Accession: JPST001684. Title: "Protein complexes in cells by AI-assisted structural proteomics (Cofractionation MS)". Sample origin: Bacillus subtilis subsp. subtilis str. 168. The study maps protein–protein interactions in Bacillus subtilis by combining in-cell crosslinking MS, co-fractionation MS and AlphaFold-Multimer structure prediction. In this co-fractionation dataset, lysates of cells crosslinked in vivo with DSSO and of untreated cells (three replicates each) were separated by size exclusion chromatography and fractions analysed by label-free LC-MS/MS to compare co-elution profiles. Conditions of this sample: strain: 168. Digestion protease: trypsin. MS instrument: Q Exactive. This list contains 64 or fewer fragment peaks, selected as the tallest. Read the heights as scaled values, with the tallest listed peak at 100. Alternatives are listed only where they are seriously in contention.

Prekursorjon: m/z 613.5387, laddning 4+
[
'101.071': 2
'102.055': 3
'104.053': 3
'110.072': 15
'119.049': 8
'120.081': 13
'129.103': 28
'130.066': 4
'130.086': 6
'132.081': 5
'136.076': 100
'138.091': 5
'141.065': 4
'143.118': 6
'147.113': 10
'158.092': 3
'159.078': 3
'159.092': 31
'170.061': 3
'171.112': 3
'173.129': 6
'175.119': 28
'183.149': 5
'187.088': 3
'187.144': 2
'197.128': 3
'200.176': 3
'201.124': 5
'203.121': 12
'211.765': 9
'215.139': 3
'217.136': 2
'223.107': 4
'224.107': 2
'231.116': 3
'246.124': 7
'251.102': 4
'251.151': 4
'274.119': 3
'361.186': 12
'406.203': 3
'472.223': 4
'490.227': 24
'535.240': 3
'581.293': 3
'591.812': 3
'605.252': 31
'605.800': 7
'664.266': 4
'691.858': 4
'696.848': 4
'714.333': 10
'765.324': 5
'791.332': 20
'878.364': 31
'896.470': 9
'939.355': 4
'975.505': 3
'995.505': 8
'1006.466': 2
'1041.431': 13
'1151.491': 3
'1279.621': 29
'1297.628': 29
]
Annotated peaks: 175.12 -> y1 +R, 361.19 -> y3 +AD, 490.23 -> y4 +E, 605.25 -> y5 +D, 791.33 -> y6 +W, 878.36 -> y7 +S, 1041.43 -> y8 +Y, 714.33 -> b7, 995.51 -> b10 +PLA, 605.80 -> b13^2+ +SGA, 1297.63 -> b14 +S, 158.09 -> y1-NH3, 1279.62 -> b14-H2O, 141.07 -> int. AS-H2O, 159.08 -> int. AS, 173.13 -> int. SI-CO, 201.12 -> int. SI, 223.11 -> int. YS-CO, 246.12 -> int. SW-CO, 251.10 -> int. YS, 274.12 -> int. SW, 102.06 -> immonium E, 110.07 -> immonium H, 136.08 -> immonium Y, 159.09 -> immonium W
Hits:
1) KYNGGGHPLASGASIYSWDEADR 0.99
Elemental formula: C107H155N31O36
Mass error: +0.2 ppm
Bond coverage: 11 of 22
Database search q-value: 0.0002
Precursor neutral mass: 2450.126 Da